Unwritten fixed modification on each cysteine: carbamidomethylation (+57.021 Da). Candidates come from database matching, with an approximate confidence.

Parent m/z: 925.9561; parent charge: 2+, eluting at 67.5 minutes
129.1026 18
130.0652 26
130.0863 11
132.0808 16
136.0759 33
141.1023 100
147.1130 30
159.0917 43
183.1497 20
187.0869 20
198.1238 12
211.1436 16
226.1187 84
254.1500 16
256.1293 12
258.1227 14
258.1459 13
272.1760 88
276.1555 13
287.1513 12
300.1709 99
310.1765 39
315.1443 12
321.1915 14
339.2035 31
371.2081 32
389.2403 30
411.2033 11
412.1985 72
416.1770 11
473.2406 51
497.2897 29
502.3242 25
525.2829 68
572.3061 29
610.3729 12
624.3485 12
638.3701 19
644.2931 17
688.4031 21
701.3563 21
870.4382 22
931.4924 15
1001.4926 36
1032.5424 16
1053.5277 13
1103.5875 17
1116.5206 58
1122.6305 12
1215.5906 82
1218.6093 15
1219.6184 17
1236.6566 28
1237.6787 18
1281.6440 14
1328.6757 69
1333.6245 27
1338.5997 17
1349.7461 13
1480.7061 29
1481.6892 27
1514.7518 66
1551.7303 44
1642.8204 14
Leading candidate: IWAFDDATNEWILEK (prob. 0.99)
Molecular formula: C87H123N19O26
Calculated mass: 1849.8887 Da
Precursor mass error: +4.9 ppm
Intensity explained: 32%
Backbone bonds with an ion: 12 of 14
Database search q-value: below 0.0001
Interpreted peaks:
129.10	y1-18
130.09	y1-17
147.11	y1
159.09	imm(W)
258.15	y2-18
272.18	a2
276.16	y2
300.17	b2
371.21	b3
389.24	y3
416.18	internal-ATNE
502.32	y4
688.40	y5
931.49	y7
1032.54	y8
1103.59	y9
1218.61	y10
1219.62	y10 isotope
1333.62	y11
1480.71	y12
1551.73	y13

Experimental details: The protease here was trypsin. Fragmentation mode: HCD.